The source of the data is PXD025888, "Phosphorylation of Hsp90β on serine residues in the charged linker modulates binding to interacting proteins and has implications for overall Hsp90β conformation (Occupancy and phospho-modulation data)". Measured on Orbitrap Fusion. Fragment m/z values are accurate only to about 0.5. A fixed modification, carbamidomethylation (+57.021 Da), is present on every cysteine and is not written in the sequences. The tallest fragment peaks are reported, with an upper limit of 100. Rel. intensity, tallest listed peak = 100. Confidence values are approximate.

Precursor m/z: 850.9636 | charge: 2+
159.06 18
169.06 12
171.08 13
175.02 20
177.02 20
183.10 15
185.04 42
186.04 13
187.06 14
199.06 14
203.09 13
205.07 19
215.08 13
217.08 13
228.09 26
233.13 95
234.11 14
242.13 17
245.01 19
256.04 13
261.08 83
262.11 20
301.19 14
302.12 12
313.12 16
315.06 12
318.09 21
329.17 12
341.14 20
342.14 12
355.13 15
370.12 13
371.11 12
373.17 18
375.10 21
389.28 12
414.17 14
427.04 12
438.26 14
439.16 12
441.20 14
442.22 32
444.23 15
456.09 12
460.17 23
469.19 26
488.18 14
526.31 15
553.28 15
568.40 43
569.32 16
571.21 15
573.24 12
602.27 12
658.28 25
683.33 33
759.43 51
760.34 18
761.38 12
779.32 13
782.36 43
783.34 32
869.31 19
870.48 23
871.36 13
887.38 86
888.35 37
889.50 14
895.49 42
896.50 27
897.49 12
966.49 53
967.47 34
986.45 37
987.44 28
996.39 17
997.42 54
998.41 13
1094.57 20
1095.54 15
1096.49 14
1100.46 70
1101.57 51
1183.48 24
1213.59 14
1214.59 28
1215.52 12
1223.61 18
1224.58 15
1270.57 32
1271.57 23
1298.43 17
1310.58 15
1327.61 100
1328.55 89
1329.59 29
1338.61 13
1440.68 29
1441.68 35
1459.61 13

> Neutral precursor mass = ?
1699.913 Da, the result of (m/z minus 1.00728) times 2.

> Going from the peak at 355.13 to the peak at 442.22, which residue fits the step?
For a gap of 87.09, the match is serine (S), with residue mass 87.03.

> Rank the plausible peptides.
#1 LFIGGLNVQTSESGLR(+10.01) (0.99)

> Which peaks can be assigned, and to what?
y1 (185.04), a2 (233.13), b2 (261.08), y3 (355.13), y4 (442.22), y8²⁺ (444.23), a5 (460.17), b5 (488.18), y5-H2O (553.28), y5 (571.21), a6 (573.24), y6 (658.28), y7 (759.43), y7+i (760.34), y8 (887.38), y8+i (888.35), y9 (986.45), y9+i (987.44), y10 (1100.46), y10+i (1101.57), y11 (1213.59), y12 (1270.57), y12+i (1271.57), y13-NH3 (1310.58), y13 (1327.61), y13+i (1328.55), y14 (1440.68)

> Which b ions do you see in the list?
b2 and b5.

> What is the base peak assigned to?
m/z 1327.61 is y13: the last 13 residues (GGLNVQTSESGLR), charge 1+.

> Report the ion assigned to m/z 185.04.
The peak at m/z 185.04 is the ion y1, which here means the last residue (R), charge 1+.